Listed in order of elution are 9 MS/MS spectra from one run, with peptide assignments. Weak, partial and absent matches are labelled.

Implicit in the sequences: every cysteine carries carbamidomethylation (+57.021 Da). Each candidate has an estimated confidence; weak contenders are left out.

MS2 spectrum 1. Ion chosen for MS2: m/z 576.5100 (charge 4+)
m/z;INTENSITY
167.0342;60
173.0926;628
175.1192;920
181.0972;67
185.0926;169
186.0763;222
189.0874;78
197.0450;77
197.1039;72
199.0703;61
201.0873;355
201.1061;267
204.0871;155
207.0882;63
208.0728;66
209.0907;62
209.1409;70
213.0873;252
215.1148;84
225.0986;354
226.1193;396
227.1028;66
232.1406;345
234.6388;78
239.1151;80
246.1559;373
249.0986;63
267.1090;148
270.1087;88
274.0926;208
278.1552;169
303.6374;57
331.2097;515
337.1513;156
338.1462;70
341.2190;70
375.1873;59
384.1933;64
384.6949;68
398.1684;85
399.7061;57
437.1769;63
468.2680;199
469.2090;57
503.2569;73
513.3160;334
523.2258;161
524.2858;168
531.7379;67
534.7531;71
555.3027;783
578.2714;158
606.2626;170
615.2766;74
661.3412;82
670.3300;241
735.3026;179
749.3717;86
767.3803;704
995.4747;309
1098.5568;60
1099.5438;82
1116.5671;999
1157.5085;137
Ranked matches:
- AEEDKPDGQAHEPMPDSHVGR as its M+1 isotope, probability 0.85
Modified residues: none
Assignments: y1 (175.1192) | y2 (232.1406) | y3 (331.2097) | y4 (468.2680) | y4^2 (234.6388) | y5 (555.3027) | y5^2 (278.1552) | y6 (670.3300) | y7 (767.3803) | y7^2 (384.1933) | y9 (995.4747) | b2 (201.0873) | y2-17 (215.1148) | y7-18 (749.3717) | y7-18^2 (375.1873) | a2 (173.0926) | internal-PD-28 (185.0926) | internal-SH-28 (197.1039) | internal-SH-18 (207.0882) | internal-EP-18 (209.0907) | internal-PD (213.0873) | internal-SH (225.0986) | internal-EP (227.1028) | internal-HE-28 (239.1151) | internal-HE-18 (249.0986) | internal-HE (267.1090) | internal-PDG (270.1087) | internal-AHE (338.1462) | internal-PDGQ (398.1684) | internal-PDSH (437.1769) | internal-PDGQAH (606.2626) | y7^2 iso1 (384.6949)

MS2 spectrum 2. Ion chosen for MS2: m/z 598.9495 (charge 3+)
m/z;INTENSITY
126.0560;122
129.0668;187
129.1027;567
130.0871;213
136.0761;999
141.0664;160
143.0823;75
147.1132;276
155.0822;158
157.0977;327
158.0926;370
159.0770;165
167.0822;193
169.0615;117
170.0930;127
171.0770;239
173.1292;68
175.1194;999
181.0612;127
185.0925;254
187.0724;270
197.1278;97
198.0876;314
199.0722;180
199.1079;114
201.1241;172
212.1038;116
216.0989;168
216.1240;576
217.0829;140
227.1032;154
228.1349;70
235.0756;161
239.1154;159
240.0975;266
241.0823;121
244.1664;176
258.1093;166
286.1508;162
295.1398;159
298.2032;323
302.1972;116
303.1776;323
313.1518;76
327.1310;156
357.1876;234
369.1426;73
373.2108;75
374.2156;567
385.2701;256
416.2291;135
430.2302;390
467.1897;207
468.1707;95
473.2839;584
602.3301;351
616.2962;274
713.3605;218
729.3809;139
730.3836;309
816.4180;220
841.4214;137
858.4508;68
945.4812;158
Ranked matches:
- QSEGTYSPSQQEVAGAR, probability 0.99
Modified residues: none
Assignments: y1 (175.1194) | y3 (303.1776) | y4 (374.2156) | y5 (473.2839) | y6 (602.3301) | y7 (730.3836) | y8 (858.4508) | y9 (945.4812) | b2 (216.0989) | y1-17 (158.0926) | y3-17 (286.1508) | y4-17 (357.1876) | y7-17 (713.3605) | y8-17 (841.4214) | b2-18 (198.0876) | b2-17 (199.0722) | b3-18 (327.1310) | internal-AG (129.0668) | internal-GT-18 (141.0664) | internal-SP-28 (157.0977) | internal-GT (159.0770) | internal-SP-18 (167.0822) | internal-EG-18 (169.0615) | internal-SP (185.0925) | internal-EG (187.0724) | internal-SE (217.0829) | internal-VAG (228.1349) | internal-QE-18 (240.0975) | internal-QE (258.1093) | internal-PSQ-18 (295.1398) | internal-PSQ (313.1518) | Imm-Y (136.0761)

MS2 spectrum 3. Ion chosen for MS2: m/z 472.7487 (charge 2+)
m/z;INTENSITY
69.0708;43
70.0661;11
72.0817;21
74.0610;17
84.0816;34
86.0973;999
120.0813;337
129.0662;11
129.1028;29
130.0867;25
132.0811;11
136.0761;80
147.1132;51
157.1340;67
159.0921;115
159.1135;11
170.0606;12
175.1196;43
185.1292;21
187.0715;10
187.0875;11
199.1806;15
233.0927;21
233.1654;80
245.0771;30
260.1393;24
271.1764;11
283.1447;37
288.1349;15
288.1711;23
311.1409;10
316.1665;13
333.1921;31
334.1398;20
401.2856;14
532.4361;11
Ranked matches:
- IFYSTWK, probability 0.60
Assignments: y1 (147.1132) | y2 (333.1921) | y1-18 (129.1028) | y1-17 (130.0867) | y2-17 (316.1665) | a2 (233.1654) | internal-TW-28 (260.1393) | internal-FY-28 (283.1447) | internal-TW (288.1349) | internal-FY (311.1409) | Imm-T (74.0610) | Imm-K-17 (84.0816) | Imm-L/I (86.0973) | Imm-F (120.0813) | Imm-Y (136.0761) | Imm-W (159.0921)

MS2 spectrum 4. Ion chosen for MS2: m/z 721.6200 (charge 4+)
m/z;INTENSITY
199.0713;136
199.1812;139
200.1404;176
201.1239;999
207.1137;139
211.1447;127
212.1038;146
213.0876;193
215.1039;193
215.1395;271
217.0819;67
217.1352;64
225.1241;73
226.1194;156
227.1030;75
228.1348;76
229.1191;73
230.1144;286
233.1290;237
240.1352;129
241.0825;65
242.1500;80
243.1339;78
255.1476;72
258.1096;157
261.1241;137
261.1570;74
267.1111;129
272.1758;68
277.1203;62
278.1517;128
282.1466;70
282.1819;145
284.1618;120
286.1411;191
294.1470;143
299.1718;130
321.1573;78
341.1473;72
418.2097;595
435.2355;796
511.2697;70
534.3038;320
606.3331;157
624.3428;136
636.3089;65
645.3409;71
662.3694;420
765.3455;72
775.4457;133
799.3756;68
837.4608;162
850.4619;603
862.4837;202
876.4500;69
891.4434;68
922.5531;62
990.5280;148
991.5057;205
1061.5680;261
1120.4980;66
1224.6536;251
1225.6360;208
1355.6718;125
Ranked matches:
- TVVSLTQEQKFEHMYAQSLQVPYR as its M+1 isotope, probability 0.90
Modified residues: none
Assignments: y3 (435.2355) | y4 (534.3038) | y5 (662.3694) | y6 (775.4457) | y7 (862.4837) | y8 (990.5280) | y9 (1061.5680) | y10 (1224.6536) | y11 (1355.6718) | b2 (201.1239) | y2-17 (321.1573) | y3-17 (418.2097) | y5-17 (645.3409) | b3-18 (282.1819) | internal-QV-28 (200.1404) | internal-TQ-18 (212.1038) | internal-LT (215.1395) | internal-QV (228.1348) | internal-TQ (230.1144) | internal-PY-28 (233.1290) | internal-LQ (242.1500) | internal-QE (258.1096) | internal-PY (261.1241) | internal-EH (267.1111) | internal-FE (277.1203)

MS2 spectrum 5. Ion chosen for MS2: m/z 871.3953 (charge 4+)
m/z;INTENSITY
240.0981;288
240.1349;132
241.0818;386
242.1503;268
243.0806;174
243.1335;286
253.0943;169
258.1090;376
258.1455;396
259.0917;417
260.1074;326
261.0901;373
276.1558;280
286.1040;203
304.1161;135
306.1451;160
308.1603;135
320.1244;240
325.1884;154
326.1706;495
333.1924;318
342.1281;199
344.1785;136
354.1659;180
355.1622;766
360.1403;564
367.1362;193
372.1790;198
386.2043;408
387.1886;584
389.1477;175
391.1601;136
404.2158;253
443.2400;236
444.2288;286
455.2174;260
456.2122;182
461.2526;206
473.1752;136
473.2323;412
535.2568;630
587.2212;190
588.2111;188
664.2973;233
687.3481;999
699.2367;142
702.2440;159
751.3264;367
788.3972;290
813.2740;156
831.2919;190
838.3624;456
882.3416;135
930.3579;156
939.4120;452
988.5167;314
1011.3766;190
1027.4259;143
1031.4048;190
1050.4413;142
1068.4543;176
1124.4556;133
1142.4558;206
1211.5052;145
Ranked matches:
- LTEELQTVEN(+0.98)GYHDNPTLEVMETSSEMQEK, probability 0.60
- LTEELQTVENGYHDN(+0.98)PTLEVMETSSEMQEK, probability 0.15
- LTEELQ(+0.98)TVENGYHDNPTLEVMETSSEMQEK, probability 0.05
- LTEELQTVENGYHDNPTLEVMETSSEMQEK as its M+1 isotope, probability 0.05
Assignments under the best match: y2 (276.1558) | y3 (404.2158) | y4 (535.2568) | y5 (664.2973) | y6 (751.3264) | y7 (838.3624) | y8 (939.4120) | y9 (1068.4543) | b3 (344.1785) | y2-18 (258.1455) | y3-18 (386.2043) | y3-17 (387.1886) | y9-18 (1050.4413) | y21-18^2 (1211.5052) | b3-18 (326.1706) | b4-18 (455.2174) | internal-SSE-18 (286.1040) | internal-SSE (304.1161) | internal-TEE-18 (342.1281) | internal-EEL-18 (354.1659) | internal-TEE (360.1403) | internal-HDN (367.1362) | internal-EEL (372.1790) | internal-EMQ (389.1477) | internal-N(+0.98)GYH (473.1752)

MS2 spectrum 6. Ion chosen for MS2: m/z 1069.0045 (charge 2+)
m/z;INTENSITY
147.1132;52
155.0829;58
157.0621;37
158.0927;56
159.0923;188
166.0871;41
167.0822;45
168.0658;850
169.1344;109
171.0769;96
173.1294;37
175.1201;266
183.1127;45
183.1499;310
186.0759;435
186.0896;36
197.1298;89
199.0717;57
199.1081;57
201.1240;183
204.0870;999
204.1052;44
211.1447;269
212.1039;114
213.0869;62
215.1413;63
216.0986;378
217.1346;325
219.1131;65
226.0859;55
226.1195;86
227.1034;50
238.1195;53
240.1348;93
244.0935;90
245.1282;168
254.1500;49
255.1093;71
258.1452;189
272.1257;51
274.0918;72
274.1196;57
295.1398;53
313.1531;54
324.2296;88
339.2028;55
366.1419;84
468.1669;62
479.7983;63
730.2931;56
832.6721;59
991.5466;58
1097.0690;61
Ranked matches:
- QGVNSQKPCFFNSYYIGK, probability 0.60
Assignments: y1 (147.1132) | b2 (186.0896) | a2 (158.0927)

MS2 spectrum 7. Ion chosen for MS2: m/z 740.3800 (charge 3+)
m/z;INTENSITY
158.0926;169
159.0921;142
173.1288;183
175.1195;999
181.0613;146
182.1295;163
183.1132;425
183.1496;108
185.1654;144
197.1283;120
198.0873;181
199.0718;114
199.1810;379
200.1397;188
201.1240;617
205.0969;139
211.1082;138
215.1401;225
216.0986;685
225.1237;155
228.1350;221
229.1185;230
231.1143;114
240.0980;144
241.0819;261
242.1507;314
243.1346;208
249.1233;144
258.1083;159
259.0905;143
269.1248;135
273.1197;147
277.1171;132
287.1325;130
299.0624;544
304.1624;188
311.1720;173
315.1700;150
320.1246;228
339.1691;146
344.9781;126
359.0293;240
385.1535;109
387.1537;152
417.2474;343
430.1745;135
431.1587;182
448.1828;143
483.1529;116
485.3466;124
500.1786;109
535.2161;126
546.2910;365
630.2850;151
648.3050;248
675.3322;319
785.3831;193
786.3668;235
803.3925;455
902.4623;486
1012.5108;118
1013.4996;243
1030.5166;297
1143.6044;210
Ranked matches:
- ISQGFDISQ(+0.98)VLQVQEELER, probability 0.90
- ISQGFDISQVLQVQEELER as its M+1 isotope, probability 0.05
Either deamidation, or the instrument picked a heavier isotope.
Modified residues: deamidation on Q9
Assignments under the best match: y1 (175.1195) | y2 (304.1624) | y3 (417.2474) | y4 (546.2910) | y5 (675.3322) | y6 (803.3925) | y7 (902.4623) | y8 (1030.5166) | y9 (1143.6044) | b2 (201.1240) | b6 (648.3050) | y1-17 (158.0926) | y2-17 (287.1325) | y6-18 (785.3831) | y6-17 (786.3668) | y8-18 (1012.5108) | y8-17 (1013.4996) | b2-18 (183.1132) | b3-18 (311.1720) | b6-18 (630.2850) | a2 (173.1288) | internal-SQ-18 (198.0873) | internal-QV-28 (200.1397) | internal-GF (205.0969) | internal-EL-28 (215.1401) | internal-SQ (216.0986) | internal-EL-18 (225.1237) | internal-QV (228.1350) | internal-DI (229.1185) | internal-QE-18 (240.0980) | internal-LQ (242.1507) | internal-EL (243.1346) | internal-QE (258.1083) | internal-SQG (273.1197) | internal-GFD (320.1246) | internal-QEE (387.1537) | internal-QGFD (448.1828)

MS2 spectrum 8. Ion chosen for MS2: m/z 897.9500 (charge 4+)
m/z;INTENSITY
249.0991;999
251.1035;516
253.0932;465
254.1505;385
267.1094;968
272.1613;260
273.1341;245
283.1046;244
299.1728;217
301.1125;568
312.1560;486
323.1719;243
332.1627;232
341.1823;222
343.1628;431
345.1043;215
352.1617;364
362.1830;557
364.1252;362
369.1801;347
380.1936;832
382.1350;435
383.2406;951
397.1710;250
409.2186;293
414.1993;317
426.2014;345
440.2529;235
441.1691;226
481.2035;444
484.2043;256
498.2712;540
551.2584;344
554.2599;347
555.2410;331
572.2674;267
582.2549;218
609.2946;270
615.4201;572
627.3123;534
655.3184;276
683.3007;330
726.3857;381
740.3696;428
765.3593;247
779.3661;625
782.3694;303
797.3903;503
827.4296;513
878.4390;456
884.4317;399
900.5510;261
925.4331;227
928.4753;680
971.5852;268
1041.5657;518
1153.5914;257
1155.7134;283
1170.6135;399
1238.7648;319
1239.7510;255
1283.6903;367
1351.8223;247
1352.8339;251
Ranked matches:
- KPDVNWGSSTQALSYVSALDN(+0.98)ALELTTVEDHVK, probability 0.40
- KPDVNWGSSTQ(+0.98)ALSYVSALDNALELTTVEDHVK, probability 0.40
- KPDVNWGSSTQALSYVSALDNALELTTVEDHVK as its M+1 isotope, probability 0.05
Assignments under the best match: y3 (383.2406) | y4 (498.2712) | y5 (627.3123) | y6 (726.3857) | y7 (827.4296) | y8 (928.4753) | y9 (1041.5657) | y10 (1170.6135) | y11 (1283.6903) | b3 (341.1823) | b4 (440.2529) | b6 (740.3696) | b7 (797.3903) | b8 (884.4317) | y5-18 (609.2946) | y10-17 (1153.5914) | b3-18 (323.1719) | b6-17^2 (362.1830) | internal-ALS-18 (254.1505) | internal-ALS (272.1613) | internal-PDV (312.1560) | internal-DHV (352.1617) | internal-EDH-18 (364.1252) | internal-EDH (382.1350) | internal-PDVN (426.2014) | internal-VEDH (481.2035)

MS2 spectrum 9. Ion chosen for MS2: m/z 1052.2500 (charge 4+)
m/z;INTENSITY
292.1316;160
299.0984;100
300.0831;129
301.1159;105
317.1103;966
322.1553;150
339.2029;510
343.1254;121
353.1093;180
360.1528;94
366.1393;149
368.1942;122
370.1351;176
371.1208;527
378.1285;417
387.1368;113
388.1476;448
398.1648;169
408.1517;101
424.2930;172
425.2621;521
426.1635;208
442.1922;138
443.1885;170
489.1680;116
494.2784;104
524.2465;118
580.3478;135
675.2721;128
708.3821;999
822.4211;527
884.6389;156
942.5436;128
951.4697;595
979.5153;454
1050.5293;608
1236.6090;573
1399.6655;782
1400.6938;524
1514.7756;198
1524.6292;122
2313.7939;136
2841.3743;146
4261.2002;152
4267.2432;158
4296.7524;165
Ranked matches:
- SNDAMVPIAGIQNGLDVEFDDAEQYIYWVENPGEIHR as its M+1 isotope, probability 0.75
- SNDAMVPIAGIQN(+0.98)GLDVEFDDAEQYIYWVENPGEIHR, probability 0.10
Either deamidation, or the instrument picked a heavier isotope.
Assignments under the best match: y3 (425.2621) | y6 (708.3821) | y7 (822.4211) | y8 (951.4697) | y9 (1050.5293) | y10 (1236.6090) | y11 (1399.6655) | b3 (317.1103) | b4 (388.1476) | b3-18 (299.0984) | b3-17 (300.0831) | b4-18 (370.1351) | b4-17 (371.1208) | a4 (360.1528) | internal-QY (292.1316) | internal-NDA (301.1159) | internal-PIAG (339.2029) | internal-FDD (378.1285) | internal-ENPG (398.1648) | internal-PIAGIQ (580.3478)

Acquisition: The sample was prepared from Homo sapiens. The study asks whether protein cargo in exosomes stays ubiquitylated, by profiling the proteome and ubiquitylation sites of human urinary exosomes. Exosome proteins were fractionated and analysed as a total proteome. Ubiquitin-remnant peptides were enriched by immunoprecipitation to map ubiquitylation sites and linkage types. Sample details: material: urinary exosomes. Proteins were proteolysed with trypsin. Which fragmentation method? HCD.